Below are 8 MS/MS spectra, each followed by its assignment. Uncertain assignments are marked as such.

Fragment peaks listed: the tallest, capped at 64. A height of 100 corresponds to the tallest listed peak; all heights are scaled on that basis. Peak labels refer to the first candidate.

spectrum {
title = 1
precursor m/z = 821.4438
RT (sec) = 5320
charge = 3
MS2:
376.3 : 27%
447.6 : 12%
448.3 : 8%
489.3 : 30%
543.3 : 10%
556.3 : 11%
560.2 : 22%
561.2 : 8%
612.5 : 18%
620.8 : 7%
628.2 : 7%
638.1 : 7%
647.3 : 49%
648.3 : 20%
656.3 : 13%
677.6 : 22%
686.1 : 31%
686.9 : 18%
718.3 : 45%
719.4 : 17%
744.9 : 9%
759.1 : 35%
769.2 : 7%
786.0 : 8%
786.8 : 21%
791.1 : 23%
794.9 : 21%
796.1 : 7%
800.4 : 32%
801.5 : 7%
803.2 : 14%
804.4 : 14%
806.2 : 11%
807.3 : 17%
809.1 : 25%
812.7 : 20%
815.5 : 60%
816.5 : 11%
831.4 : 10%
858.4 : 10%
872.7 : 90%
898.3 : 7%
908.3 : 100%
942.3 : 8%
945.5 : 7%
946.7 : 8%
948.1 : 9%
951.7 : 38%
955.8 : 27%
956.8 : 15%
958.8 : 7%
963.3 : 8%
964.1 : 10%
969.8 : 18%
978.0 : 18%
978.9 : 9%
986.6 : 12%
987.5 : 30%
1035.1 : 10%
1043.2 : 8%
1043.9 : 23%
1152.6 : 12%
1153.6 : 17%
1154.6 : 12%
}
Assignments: y1 +K[TMT6plex] (376.3), y2 +I (489.3), y3 +A (560.2), y4 +S (647.3), y5 +A (718.3), y6 +L (831.4), y7 +N (945.5), b5(2+) (447.6), b9(2+) (620.8), b11(2+) +LY (759.1), b13(2+) +NL (872.7), b14(2+) +A (908.3), b15(2+) +S (951.7), b17(2+) +AI (1043.9), y3-NH3 (543.3), b16-H2O(2+) (978.0), y3 M+1 (561.2), y4 M+1 (648.3), y5 M+1 (719.4)
Sequence: [TMT6plex]-YTERDASGMLYNLASAIK[TMT6plex] picked at isotope +1
Match probability: 99%
PTMs: a TMT 6/10/11-plex tag on the N-terminus and a TMT 6/10/11-plex tag on K18
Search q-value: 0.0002
Neutral mass: 2461.310 Da (M+1 peak)
Order not shown by the fragments: Y1-D5, A6-M9, L10-Y11

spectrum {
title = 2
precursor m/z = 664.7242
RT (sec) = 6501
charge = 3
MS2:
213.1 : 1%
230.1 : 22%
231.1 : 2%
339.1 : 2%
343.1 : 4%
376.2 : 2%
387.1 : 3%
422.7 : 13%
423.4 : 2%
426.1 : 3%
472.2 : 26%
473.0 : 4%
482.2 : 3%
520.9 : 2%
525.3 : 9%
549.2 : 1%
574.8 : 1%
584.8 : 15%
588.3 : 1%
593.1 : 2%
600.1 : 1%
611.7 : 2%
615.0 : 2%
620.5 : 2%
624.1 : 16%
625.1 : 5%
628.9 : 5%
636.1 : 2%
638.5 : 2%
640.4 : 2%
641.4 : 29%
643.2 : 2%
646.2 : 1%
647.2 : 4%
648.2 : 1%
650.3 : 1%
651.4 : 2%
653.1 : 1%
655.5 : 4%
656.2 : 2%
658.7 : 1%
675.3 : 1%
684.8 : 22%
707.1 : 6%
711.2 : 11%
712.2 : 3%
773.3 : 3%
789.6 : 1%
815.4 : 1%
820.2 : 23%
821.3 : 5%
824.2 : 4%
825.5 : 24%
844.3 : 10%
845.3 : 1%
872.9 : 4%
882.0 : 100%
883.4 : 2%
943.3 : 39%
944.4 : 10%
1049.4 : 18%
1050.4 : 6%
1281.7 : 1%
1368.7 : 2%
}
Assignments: y2 +PN (230.1), y3 +I (343.1), y6 +PLA (624.1), y7 +S (711.2), y8 +L (824.2), y11 +PGA (1049.4), b5 (773.3), b5(2+) (387.1), b6 +A (844.3), b6(2+) (422.7), b7 +V (943.3), b7(2+) (472.2), b10(2+) +PGA (584.8), b11(2+) +L (641.4), b12(2+) +S (684.8), b15(2+) +PLA (825.5), b16(2+) +I (882.0), b16-H2O(2+) (872.9), y6 M+1 (625.1), y7 M+1 (712.2), b6 M+1 (845.3), b7 M+1 (944.4), y11 M+1 (1050.4)
Sequence: [TMT6plex]-ETSLLAVPGALSPLAIPN
Match probability: 90%
PTMs: a TMT 6/10/11-plex tag on the N-terminus
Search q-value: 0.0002
Neutral mass: 1991.151 Da
Order not shown by the fragments: E1-L5, P8-A10, P13-A15, P17-N18

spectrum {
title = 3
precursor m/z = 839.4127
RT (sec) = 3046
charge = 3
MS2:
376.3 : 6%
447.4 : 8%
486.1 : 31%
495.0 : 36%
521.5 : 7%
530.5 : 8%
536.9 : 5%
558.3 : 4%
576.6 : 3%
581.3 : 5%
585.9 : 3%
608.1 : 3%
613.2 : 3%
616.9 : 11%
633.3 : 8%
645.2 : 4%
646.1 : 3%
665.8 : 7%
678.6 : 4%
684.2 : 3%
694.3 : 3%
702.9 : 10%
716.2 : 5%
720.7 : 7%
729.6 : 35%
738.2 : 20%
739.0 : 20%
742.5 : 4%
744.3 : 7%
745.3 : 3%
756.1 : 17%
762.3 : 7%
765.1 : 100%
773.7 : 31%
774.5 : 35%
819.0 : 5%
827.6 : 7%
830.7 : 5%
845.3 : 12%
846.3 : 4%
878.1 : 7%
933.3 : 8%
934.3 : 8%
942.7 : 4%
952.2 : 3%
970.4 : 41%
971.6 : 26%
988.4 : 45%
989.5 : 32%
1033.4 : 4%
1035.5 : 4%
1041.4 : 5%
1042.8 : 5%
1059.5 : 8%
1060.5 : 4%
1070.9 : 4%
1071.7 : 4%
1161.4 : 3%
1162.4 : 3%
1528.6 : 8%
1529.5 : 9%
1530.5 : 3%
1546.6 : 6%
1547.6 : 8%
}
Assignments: y2 +AK[TMT6plex] (447.4), y4 +GE (633.3), y5 +E (762.3), y7 +PE (988.4), y7(2+) (495.0), y8 +A (1059.5), y14(2+) (742.5), b5 (645.2), b6 +A (716.2), b7 +E (845.3), b9 +ST (1033.4), b11 +GA (1161.4), b11(2+) (581.3), b12(2+) +A (616.9), b15(2+) +D[Dehydrated]GA (729.6), b16 +A (1528.6), b16(2+) (765.1), b21(2+) (1035.5), y5-H2O (744.3), y8-H2O (1041.4), b16-H2O(2+) (756.1), b19-H2O(2+) (933.3), b7 M+1 (846.3), y7 M+1 (989.5), y8 M+1 (1060.5), b16 M+1 (1529.5)
Sequence: [TMT6plex]-AGEASAESTGAAD[Dehydrated]GAAPEEGEAK[TMT6plex]
Match probability: 65%
Also possible: [TMT6plex]-AGEASAESTGAADGAAPE[Dehydrated]EGEAK[TMT6plex] 15%
Neutral mass: 2515.216 Da

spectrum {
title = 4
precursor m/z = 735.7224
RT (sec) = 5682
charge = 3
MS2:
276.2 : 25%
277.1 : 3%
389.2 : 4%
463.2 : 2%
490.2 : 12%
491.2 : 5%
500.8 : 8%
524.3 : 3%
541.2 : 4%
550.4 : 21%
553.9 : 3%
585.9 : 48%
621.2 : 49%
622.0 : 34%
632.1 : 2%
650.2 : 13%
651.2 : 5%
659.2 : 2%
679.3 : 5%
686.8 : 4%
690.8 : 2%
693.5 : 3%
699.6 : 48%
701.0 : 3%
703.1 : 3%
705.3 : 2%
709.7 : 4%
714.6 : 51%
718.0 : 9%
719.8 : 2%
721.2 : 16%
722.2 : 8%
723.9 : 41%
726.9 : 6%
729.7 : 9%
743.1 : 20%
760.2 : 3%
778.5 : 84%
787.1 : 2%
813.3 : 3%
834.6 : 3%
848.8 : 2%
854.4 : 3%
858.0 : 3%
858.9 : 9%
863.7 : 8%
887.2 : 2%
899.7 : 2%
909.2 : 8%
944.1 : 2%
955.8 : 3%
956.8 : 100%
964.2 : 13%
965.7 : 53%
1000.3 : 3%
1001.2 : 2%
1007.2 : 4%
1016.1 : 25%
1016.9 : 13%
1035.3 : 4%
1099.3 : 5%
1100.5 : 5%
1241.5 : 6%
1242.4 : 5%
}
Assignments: y2 +TR (276.2), y3 +L (389.2), y4 +T (490.2), y5 +C[Carbamidomethyl] (650.2), y6 +A (721.2), y8 +WG (964.2), y9 +A (1035.3), y10(2+) +A (553.9), b7 (887.2), b8 +L (1000.3), b8(2+) (500.8), b9(2+) +V (550.4), b10(2+) +A (585.9), b11 +A (1241.5), b11(2+) (621.2), b12(2+) +W (714.6), b13(2+) +G (743.1), b14(2+) +A (778.5), b15(2+) +C[Carbamidomethyl] (858.9), b16(2+) +T (909.2), b17(2+) +L (965.7), b18(2+) +T (1016.1), y5-H2O (632.1), y6-H2O (703.1), y7-H2O (760.2), b5-H2O (659.2), precursor-H2O(3+) (729.7), y4 M+1 (491.2), y5 M+1 (651.2), y6 M+1 (722.2), b8 M+1 (1001.2), b11 M+1 (1242.4)
Sequence: [TMT6plex]-TN[Deamidated]GSSPLLVAAWGAC[Carbamidomethyl]TLTR
Match probability: 90%
PTMs: a TMT 6/10/11-plex tag on the N-terminus, deamidation on N2 and carbamidomethylation on C15
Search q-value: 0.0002
Neutral mass: 2204.145 Da
Order not shown by the fragments: T1-L7

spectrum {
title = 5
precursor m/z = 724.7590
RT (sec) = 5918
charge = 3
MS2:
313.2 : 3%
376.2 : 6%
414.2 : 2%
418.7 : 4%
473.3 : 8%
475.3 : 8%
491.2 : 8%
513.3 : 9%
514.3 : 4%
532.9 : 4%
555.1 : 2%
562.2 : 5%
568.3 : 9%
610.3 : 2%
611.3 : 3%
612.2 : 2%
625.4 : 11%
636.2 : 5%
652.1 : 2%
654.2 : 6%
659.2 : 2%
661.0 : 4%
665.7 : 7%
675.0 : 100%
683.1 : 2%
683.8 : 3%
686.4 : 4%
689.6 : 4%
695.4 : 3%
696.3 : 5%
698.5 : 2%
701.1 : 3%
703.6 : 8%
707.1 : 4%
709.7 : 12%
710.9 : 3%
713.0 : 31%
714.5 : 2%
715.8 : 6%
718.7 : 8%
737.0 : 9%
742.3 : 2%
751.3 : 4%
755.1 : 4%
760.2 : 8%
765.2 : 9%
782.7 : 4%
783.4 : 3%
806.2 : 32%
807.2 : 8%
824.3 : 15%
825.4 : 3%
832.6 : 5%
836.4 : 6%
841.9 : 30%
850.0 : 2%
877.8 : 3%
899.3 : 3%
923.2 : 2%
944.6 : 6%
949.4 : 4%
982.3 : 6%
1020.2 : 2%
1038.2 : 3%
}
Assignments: y1 +K[TMT6plex] (376.2), y2 +D (491.2), y3 +Y (654.2), y5 +S[Dehydrated]T (824.3), b2 +[TMT6plex]-AI (414.2), b3 +V (513.3), b4 +P (610.3), b6 +IL (836.4), b9(2+) +LDA (568.3), b10(2+) +N (625.4), b11(2+) +V (675.0), b12(2+) +S[Dehydrated] (709.7), b13(2+) +T (760.2), b14(2+) +Y (841.9), b3 M+1 (514.3), y5 M+1 (825.4)
Sequence: [TMT6plex]-AIVPILLDANVS[Dehydrated]TYDK[TMT6plex]
Match probability: 45%
Also possible: [TMT6plex]-AIVPILLDANVST[Dehydrated]YDK[TMT6plex] 35%; [TMT6plex]-AIVPILLDANVSTYD[Dehydrated]K[TMT6plex] 5%
Neutral mass: 2171.255 Da

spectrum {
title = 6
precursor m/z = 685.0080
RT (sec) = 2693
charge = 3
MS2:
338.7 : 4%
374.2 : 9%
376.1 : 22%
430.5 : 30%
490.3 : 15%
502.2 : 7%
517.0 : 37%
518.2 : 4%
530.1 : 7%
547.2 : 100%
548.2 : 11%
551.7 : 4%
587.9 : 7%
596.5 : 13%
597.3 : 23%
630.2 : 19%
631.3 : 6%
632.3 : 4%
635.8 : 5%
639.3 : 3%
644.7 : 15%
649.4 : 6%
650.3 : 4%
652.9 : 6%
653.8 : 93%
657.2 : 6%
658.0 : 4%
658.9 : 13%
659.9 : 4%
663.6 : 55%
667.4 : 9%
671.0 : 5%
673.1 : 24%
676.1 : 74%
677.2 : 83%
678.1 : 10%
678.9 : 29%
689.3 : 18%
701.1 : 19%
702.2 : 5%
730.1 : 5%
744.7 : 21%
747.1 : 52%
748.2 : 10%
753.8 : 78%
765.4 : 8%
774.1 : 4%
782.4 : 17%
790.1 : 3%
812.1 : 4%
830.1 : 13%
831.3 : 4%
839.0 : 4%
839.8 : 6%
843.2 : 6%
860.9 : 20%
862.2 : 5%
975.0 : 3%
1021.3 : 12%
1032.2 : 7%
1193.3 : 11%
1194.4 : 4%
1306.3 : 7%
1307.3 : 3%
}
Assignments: y1 +K[TMT6plex] (376.1), y2 +N (490.3), y3 +G (547.2), y4 +E (676.1), y4(2+) (338.7), y5 +A (747.1), y5(2+) (374.2), y8 +N[Deamidated]GL (1032.2), y9(2+) +C[Carbamidomethyl] (596.5), y13(2+) (812.1), b4 (677.2), b7 +PSC[Carbamidomethyl] (1021.3), b9 +N[Deamidated]G (1193.3), b9(2+) (597.3), b10 +L (1306.3), b10(2+) (653.8), b12(2+) +AE (753.8), b13(2+) +G (782.4), y3-NH3 (530.1), y5-NH3 (730.1), b7-H2O(2+) (502.2), b10-H2O(2+) (644.7), b12-H2O(2+) (744.7), b14-H2O(2+) (830.1), y8(2+) or b3 (517.0), b11(2+) or y11(2+) (689.3), precursor-H2O(3+) (678.9), y3 M+1 (548.2), b4 M+1 (678.1), y5 M+1 (748.2), b9 M+1 (1194.4), b10 M+1 (1307.3)
Sequence: [TMT6plex]-SISC[Carbamidomethyl]PSC[Carbamidomethyl]N[Deamidated]GLAEGNK[TMT6plex]
Match probability: 85%
PTMs: a TMT 6/10/11-plex tag on the N-terminus, carbamidomethylation on C4, carbamidomethylation on C7, deamidation on N8 and a TMT 6/10/11-plex tag on K15
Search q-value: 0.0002
Neutral mass: 2052.002 Da
Order not shown by the fragments: S1-I2, S3-C4, P5-S6, N8-G9

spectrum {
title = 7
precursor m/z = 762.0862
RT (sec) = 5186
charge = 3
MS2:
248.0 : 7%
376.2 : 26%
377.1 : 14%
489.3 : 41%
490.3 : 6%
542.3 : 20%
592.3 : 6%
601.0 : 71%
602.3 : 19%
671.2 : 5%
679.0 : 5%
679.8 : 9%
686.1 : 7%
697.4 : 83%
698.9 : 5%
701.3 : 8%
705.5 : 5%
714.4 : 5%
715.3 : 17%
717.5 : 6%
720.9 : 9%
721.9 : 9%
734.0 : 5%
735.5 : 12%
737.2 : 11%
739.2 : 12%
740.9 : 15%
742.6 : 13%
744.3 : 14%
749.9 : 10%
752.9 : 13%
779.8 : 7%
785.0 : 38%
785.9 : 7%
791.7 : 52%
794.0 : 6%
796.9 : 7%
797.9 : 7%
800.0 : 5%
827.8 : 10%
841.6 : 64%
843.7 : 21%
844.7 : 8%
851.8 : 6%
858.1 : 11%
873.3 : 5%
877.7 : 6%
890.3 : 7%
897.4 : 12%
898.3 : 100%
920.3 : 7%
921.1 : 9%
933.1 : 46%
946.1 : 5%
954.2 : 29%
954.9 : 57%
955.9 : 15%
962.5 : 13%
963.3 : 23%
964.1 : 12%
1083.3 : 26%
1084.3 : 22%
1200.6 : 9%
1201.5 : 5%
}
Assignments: y1 +K[TMT6plex] (376.2), y2 +L (489.3), y4 +LI (715.3), y8 (1200.6), y8(2+) (601.0), y10(2+) +NY (739.2), b6 (920.3), b7 +Y (1083.3), b7(2+) (542.3), b11(2+) (785.0), b12(2+) +L (841.6), b13(2+) +I (898.3), b14(2+) +L (954.9), y4-H2O (697.4), b4-H2O (701.3), y2 M+1 (490.3), b7 M+1 (1084.3), y8 M+1 (1201.5)
Sequence: [TMT6plex]-WSSESNYPPQYLILK[TMT6plex] picked at isotope +1
Match probability: 98%
PTMs: a TMT 6/10/11-plex tag on the N-terminus and a TMT 6/10/11-plex tag on K15
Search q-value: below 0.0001
Neutral mass: 2283.237 Da (M+1 peak)
Order not shown by the fragments: W1-S5, P8-Y11

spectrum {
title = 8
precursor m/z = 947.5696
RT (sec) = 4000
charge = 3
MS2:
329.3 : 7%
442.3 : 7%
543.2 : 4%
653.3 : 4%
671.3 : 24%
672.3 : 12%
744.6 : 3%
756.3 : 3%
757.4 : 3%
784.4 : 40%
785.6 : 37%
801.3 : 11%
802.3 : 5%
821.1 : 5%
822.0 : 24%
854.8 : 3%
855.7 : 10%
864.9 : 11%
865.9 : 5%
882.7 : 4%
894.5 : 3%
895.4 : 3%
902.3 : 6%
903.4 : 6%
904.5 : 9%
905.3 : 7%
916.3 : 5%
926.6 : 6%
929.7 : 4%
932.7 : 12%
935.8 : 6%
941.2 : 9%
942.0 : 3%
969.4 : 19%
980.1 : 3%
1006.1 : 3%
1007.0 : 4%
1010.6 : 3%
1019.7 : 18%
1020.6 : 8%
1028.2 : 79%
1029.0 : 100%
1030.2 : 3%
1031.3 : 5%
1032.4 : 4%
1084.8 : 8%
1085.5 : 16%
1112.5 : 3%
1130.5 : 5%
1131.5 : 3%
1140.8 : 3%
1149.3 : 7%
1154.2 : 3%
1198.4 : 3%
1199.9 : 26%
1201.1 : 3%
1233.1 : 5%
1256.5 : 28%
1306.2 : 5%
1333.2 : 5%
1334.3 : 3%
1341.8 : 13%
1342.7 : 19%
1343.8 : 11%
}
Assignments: y5 (801.3), y7 +ET (1031.3), y8 +V (1130.5), y12(2+) (864.9), y16(2+) (1028.2), y17(2+) +I (1084.8), b1 +[TMT6plex]-V (329.3), b2 +I (442.3), b3 +T (543.2), b4 +Q (671.3), b5 +I (784.4), b14(2+) (904.5), b15(2+) +E (969.4), b16(2+) +T (1019.7), y8-H2O (1112.5), precursor-H2O(3+) (941.2), b4 M+1 (672.3), y5 M+1 (802.3), y7 M+1 (1032.4), y8 M+1 (1131.5)
Sequence: [TMT6plex]-VITQIPGATSPGK[TMT6plex]VETPSLQK[TMT6plex] picked at isotope +2
Match probability: 90%
Also possible: [TMT6plex]-VITQ[Deamidated]IPGATSPGK[TMT6plex]VETPSLQK[TMT6plex] picked at isotope +1 5%
PTMs: a TMT 6/10/11-plex tag on the N-terminus, a TMT 6/10/11-plex tag on K13 and a TMT 6/10/11-plex tag on K21
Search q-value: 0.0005
Neutral mass: 2839.687 Da (M+2 peak)
Order not shown by the fragments: P6-T9, S10-K13, P17-K21

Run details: Source organism: Mus musculus. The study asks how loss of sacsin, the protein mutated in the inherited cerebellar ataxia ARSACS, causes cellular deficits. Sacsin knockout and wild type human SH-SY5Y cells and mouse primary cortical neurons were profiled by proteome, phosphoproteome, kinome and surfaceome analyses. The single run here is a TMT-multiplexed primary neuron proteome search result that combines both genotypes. The protease used was trypsin. Ions fragmented via CID. Fragment tolerance: 0.5 m/z.